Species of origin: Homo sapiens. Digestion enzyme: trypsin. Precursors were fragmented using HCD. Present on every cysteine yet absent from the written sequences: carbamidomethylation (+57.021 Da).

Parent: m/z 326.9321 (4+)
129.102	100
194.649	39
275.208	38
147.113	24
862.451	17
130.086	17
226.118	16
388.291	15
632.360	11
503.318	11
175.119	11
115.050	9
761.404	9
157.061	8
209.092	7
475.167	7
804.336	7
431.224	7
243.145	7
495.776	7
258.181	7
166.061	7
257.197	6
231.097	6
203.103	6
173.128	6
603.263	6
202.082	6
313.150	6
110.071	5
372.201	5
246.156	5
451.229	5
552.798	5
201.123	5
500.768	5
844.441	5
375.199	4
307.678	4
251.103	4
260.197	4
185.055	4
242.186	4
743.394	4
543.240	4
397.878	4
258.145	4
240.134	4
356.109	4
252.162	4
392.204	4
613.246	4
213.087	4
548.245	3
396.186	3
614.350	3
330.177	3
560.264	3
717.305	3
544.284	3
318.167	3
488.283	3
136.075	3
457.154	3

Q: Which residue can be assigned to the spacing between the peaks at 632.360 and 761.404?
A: Measured gap 129.044 versus residue mass 129.043: a match to glutamate (E).

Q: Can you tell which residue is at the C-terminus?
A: K, lysine.

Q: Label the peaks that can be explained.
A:
y1 +K: 147.113
y2 +K: 275.208
y3 +I: 388.291
y3++: 194.649
y4 +D: 503.318
y4++: 252.162
y5 +E: 632.360
y6 +E: 761.404
y7 +T: 862.451
y8++ +K: 495.776
y9++ +N: 552.798
y10+++ +S: 397.878
b2 +LS: 201.123
y1-H2O: 129.102
y1-NH3: 130.086
y2-H2O: 257.197
y2-NH3: 258.181
y5-H2O: 614.350
y5-H2O++: 307.678
y6-H2O: 743.394
y6-H2O++: 372.201
y7-H2O: 844.441
y9-NH3++: 544.284
a2: 173.128
internal SN: 202.082
internal TE-CO: 203.103
internal TE-H2O: 213.087
internal TE: 231.097
internal IK: 242.186
internal NK: 243.145
internal SNK: 330.177
internal SNKT: 431.224
internal TEED: 475.167

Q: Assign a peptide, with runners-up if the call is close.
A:
* LSNKTEEDIKK (firm)

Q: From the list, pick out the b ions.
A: b2.